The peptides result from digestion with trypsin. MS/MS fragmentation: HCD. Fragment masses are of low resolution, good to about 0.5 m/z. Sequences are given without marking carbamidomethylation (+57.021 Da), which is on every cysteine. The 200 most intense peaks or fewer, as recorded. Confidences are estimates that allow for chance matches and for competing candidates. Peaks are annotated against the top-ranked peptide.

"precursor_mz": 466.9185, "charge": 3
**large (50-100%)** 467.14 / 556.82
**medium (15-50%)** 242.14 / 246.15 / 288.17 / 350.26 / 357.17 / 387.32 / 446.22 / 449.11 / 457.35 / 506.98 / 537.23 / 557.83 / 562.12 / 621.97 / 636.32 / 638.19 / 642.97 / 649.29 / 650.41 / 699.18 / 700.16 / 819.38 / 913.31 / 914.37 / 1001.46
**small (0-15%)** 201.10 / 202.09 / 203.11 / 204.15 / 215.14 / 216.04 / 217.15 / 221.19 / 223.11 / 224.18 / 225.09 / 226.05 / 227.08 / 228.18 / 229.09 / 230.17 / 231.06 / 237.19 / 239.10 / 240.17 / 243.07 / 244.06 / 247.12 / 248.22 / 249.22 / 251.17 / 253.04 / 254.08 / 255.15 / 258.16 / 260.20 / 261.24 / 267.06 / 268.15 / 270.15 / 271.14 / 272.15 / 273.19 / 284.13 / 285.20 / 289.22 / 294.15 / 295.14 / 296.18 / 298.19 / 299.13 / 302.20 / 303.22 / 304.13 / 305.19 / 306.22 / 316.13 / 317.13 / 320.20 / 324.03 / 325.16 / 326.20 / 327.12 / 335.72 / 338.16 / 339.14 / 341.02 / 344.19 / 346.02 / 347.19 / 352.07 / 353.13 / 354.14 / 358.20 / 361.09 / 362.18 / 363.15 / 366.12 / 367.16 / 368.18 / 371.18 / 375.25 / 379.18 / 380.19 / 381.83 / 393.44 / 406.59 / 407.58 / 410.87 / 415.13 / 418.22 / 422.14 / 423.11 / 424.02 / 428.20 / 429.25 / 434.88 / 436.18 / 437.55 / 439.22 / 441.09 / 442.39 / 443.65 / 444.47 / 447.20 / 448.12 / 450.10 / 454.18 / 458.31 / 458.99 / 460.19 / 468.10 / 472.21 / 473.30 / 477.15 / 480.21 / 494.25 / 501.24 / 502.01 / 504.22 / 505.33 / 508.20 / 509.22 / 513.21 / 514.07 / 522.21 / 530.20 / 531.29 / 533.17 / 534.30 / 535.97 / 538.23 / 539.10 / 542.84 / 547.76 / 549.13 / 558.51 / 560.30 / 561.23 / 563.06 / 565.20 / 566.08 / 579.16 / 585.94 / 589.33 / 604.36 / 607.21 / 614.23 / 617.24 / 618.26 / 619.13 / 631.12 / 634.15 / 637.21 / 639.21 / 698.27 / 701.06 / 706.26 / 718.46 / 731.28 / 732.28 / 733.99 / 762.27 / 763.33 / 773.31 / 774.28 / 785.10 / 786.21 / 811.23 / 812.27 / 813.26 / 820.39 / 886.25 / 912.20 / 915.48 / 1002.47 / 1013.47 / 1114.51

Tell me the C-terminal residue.
Lysine [K].

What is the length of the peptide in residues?
Length: 13 residues.

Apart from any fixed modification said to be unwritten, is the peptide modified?
No, there is none to report.

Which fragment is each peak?
a3 at 242.14; y2 at 248.22; b3 at 270.15; y3 at 379.18; y7++ at 387.32; y4 at 480.21; y9++ at 501.24; b5 at 513.21; y5 at 537.23; y5 isotope at 538.23; y11++ at 621.97; y6 at 636.32; y7 at 773.31; y7 isotope at 774.28; y9 at 1001.46; y9 isotope at 1002.47

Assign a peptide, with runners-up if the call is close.
- GVIQDIHVGTMTK 99%

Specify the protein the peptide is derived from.
Thioredoxin-like protein YneN (yneN, O31820), residues 148 to 160.

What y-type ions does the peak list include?
y2, y3, y4, y5, y6, y7, y9 and y11.

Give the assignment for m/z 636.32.
The peak at m/z 636.32 is assigned to y6, which represents the last 6 residues (VGTMTK), charge 1+.

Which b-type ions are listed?
b3 and b5.